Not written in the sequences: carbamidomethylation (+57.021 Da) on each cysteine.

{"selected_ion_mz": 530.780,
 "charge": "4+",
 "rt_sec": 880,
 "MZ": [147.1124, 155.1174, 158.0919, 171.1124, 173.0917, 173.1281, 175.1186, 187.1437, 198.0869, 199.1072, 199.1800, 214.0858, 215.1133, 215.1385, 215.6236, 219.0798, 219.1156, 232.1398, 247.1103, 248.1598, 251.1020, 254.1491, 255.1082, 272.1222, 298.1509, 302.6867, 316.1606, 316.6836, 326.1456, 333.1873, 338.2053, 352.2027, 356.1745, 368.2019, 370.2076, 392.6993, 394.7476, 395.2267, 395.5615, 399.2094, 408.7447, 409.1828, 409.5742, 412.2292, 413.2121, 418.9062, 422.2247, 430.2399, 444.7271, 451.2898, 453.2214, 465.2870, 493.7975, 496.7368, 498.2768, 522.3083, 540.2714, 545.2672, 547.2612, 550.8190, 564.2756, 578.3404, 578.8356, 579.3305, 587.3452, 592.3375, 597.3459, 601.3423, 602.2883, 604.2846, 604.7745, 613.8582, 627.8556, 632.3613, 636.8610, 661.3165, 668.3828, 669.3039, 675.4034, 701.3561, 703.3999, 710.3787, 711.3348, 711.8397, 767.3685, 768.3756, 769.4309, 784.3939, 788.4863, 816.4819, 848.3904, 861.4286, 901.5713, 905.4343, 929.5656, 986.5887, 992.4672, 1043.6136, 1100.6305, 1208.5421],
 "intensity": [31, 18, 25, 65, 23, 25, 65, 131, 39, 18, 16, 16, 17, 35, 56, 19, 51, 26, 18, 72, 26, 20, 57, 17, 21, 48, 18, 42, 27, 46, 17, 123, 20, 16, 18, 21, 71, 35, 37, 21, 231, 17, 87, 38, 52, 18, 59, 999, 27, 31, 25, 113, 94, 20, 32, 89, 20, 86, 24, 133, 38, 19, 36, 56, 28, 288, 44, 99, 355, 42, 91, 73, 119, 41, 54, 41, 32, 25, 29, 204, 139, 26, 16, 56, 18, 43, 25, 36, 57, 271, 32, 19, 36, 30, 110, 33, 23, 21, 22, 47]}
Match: AGHRPIALIGGGTAM[+15.9949]VGDPTGR
Estimated confidence: 0.99
Mods: oxidation on M15; Elemental formula: C89H150N30O28S; Calculated mass: 2119.0957 Da; Bond coverage: 17 of 21; From protein: Tyrosine--tRNA ligase (tyrS, A3DDC9); Protein positions: 62-83; Residues whose order the peaks leave open: A1-R4, P5-I6
Fragment matches: 175.12 [y1], 232.14 [y2], 333.19 [y3], 430.24 [y4], 215.62 [y4 2+], 545.27 [y5], 602.29 [y6], 701.36 [y7], 848.39 [y8], 422.22 [b4], 632.36 [b6], 316.68 [b6 2+], 703.40 [b7], 352.20 [b7 2+], 816.48 [b8], 408.74 [b8 2+], 929.57 [b9], 465.29 [b9 2+], 986.59 [b10], 493.80 [b10 2+], 1043.61 [b11], 522.31 [b11 2+], 1100.63 [b12], 550.82 [b12 2+], 601.34 [b13 2+], 636.86 [b14 2+], 710.38 [b15 2+], 158.09 [y1-NH3], 215.11 [y2-NH3], 316.16 [y3-NH3], 412.23 [y4-H2O], 413.21 [y4-NH3], 784.39 [y8-CH4SO], 592.34 [b13-H2O 2+], 627.86 [b14-H2O 2+], 675.40 [a7], 788.49 [a8], 901.57 [a9], 171.11 [internal-IG], 173.09 [internal-TA], 199.11 [internal-PT], 219.08 [internal-AM[+15.9949]], 219.12 [internal-M[+15.9949]V-CO], 247.11 [internal-M[+15.9949]V], 272.12 [internal-VGD]

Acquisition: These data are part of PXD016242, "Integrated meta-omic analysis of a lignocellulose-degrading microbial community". Protease for the digest: trypsin. Mass spectrometer Q Exactive, fragmentation HCD.